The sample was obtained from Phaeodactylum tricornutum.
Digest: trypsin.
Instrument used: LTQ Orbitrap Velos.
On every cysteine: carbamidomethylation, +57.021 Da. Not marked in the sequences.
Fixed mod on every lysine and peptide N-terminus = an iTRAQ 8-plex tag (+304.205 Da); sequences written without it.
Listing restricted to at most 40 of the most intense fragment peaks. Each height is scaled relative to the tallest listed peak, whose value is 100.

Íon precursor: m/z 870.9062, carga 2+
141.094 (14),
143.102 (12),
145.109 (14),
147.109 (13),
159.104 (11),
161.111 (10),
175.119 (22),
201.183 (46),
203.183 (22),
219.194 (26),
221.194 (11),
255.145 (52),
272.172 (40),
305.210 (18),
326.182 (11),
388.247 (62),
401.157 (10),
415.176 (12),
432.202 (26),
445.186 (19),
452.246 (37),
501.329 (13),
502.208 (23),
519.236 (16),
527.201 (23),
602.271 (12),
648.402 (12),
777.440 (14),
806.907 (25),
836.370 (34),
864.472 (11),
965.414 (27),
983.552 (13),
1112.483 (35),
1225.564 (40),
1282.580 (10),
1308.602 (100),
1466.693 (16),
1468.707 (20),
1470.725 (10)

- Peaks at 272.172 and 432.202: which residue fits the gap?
  Here the gap is 160.030, a match for cysteine (C) with carbamidomethylation with its residue mass of 160.031.

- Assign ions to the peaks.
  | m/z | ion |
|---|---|
| 175.12 | y1 +R |
| 272.17 | y2 +P |
| 432.20 | y3 +C |
| 519.24 | y4 +S |
| 452.25 | b1 +M(ox) |
| 255.15 | y2-NH3 |
| 415.18 | y3-NH3 |
| 502.21 | y4-NH3 |
| 602.27 | y5-CH4SO |
| 836.37 | y7-CH4SO |
| 965.41 | y8-CH4SO |
| 1112.48 | y9-CH4SO |
| 1225.56 | y10-CH4SO |
| 648.40 | b3-CH4SO |
| 777.44 | b4-CH4SO |
| 864.47 | b5-CH4SO |
| 305.21 | cleaved tag |

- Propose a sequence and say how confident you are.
  M(ox)LFESFM(ox)SCPR
Est. probability: 99%
Lower-ranked matches: none